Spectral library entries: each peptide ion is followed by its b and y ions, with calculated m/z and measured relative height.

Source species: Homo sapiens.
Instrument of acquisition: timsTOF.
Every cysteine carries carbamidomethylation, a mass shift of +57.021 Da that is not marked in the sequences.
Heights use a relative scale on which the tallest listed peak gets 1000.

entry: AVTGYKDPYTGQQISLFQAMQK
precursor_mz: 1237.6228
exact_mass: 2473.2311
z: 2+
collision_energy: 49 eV
mass_to_charge: [477.249,492.245,620.340,735.367,752.376,1409.670]
height: [800,339,583,583,1000,461]
assignment: ["y4","b5","b6","b7","y6","b13"]

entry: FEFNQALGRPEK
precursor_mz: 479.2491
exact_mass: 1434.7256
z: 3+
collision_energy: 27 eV
mass_to_charge: [424.187,449.759,506.780,580.315,580.796,586.331,644.836,666.288,699.415,770.452,898.510,1012.553]
height: [369,637,1000,975,172,395,611,675,611,682,280,268]
assignment: ["b3","y8^2+","y9^2+","y10^2+","b10^2+","y5","y11^2+","b5","y6","y7","y8","y9"]

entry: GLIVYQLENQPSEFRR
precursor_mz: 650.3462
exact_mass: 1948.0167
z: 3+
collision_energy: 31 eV
mass_to_charge: [284.197,383.265,478.288,546.329,581.784,638.326,674.387,694.363,702.355,783.887,791.416,833.421,889.963]
height: [262,182,235,92,360,405,292,167,336,1000,149,295,250]
assignment: ["b3","b4","y3","b5","y9^2+","y10^2+","b6","y5","y11^2+","y12^2+","y6","y13^2+","y14^2+"]

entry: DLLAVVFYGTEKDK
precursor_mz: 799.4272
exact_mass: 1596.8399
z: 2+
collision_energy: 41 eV
mass_to_charge: [229.118,262.140,342.202,413.239,512.308,519.277,611.376,620.325,677.346,758.445,840.410,921.508,987.478,1086.547,1185.615,1256.652,1369.736]
height: [376,524,795,795,1000,209,557,291,505,219,400,181,428,481,333,238,348]
assignment: ["b2","y2","b3","b4","b5","y4","b6","y5","y6","b7","y7","b8","y8","y9","y10","y11","y12"]

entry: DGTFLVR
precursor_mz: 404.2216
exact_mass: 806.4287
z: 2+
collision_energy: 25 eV
mass_to_charge: [274.103,274.187,387.271,421.172,534.340,635.388,692.409]
height: [118,281,434,97,1000,346,99]
assignment: ["b3","y2","y3","b4","y4","y5","y6"]

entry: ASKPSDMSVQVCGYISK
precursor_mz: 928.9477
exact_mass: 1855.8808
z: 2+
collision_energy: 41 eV
mass_to_charge: [234.145,384.224,567.314,727.344,826.413,903.424,1031.483,1473.671,1570.724,1623.750]
height: [1000,441,353,612,453,265,565,394,235,194]
assignment: ["y2","b4","y5","y6","y7","b9","b10","y13","y14","b15"]

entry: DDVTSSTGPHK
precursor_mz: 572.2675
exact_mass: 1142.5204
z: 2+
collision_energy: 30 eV
mass_to_charge: [231.061,330.130,381.224,431.177,438.246,518.209,539.294,626.326,713.358,814.405,913.474]
height: [219,483,545,298,528,612,399,421,376,1000,281]
assignment: ["b2","b3","y3","b4","y4","b5","y5","y6","y7","y8","y9"]

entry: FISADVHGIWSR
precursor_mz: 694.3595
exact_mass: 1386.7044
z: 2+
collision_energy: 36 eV
mass_to_charge: [261.160,262.151,348.192,419.229,448.230,534.256,561.314,618.336,633.324,755.395,770.383,827.405,854.463,940.489,969.490,1040.527,1126.568,1127.559,1213.600,1240.643]
height: [440,206,422,239,931,431,284,729,193,1000,326,275,642,477,899,344,124,844,427,422]
assignment: ["b2","y2","b3","b4","y3","b5","y4","y5","b6","y6","b7","b8","y7","b9","y8","y9","b10","y10","b11","y11"]

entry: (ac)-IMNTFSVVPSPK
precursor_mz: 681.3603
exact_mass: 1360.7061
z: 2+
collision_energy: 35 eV
mass_to_charge: [244.166,287.142,331.198,401.185,428.250,502.233,527.319,626.387,649.301,713.419,736.333,835.402,860.488,934.470,961.535,1075.578,1206.619,1215.608]
height: [345,369,317,928,1000,723,835,369,277,522,225,261,574,249,614,635,430,265]
assignment: ["y2","b2","y3","b3","y4","b4","y5","y6","b5","y7","b6","b7","y8","b8","y9","y10","y11","b11"]